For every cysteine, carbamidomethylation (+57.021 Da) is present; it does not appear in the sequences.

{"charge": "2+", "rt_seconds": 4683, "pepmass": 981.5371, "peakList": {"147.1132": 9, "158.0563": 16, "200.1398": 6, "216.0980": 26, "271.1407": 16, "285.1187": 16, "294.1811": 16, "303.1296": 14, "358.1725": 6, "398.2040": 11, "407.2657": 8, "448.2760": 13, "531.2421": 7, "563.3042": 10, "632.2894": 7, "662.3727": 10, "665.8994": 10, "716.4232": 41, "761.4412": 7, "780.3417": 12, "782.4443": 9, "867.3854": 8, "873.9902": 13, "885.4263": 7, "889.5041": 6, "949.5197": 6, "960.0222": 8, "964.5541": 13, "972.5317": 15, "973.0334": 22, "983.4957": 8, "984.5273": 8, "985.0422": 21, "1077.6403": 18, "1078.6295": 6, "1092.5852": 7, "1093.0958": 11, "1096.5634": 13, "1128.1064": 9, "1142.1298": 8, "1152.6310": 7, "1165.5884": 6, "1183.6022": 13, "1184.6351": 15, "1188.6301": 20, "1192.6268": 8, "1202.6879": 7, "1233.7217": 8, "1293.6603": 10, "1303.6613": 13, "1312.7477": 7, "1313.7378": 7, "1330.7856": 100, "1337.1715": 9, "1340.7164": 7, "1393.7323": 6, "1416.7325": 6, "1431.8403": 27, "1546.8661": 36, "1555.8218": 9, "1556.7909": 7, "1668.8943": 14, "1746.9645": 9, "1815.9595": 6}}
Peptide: SQSIDTPGVISRVSQLFK
Certainty: secure, 99%
Modifications: none
Chemical formula: C86H144N24O28
Error: +0.7 ppm
Backbone bonds with an ion: 12 of 17
Observed mass: 1961.060 Da
Peak assignments: 147.11 -> y1; 294.18 -> y2; 407.27 -> y3; 964.55 -> y8; 1077.64 -> y9; 1233.72 -> y11; 1330.79 -> y12; 665.90 -> y12 2+; 1431.84 -> y13; 716.42 -> y13 2+; 1546.87 -> y14; 1746.96 -> y16; 873.99 -> y16 2+; 216.10 -> b2; 303.13 -> b3; 531.24 -> b5; 632.29 -> b6; 885.43 -> b9; 1340.72 -> b13; 1555.82 -> b15; 1668.89 -> b16; 1815.96 -> b17; 285.12 -> b3-H2O; 398.20 -> b4-H2O; 972.53 -> p-H2O 2+; 973.03 -> p-NH3 2+

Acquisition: Derived from Homo sapiens. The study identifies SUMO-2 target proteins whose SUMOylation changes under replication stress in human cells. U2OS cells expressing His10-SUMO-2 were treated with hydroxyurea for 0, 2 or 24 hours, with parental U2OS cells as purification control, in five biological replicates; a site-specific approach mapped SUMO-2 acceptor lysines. Experimental condition: strain: U2OS; treatment: hydroxyurea; time: 24 h; extract: His10-SUMO-2 conjugate purification (denaturing). Digestion protease: trypsin. Fragmentation technique: HCD.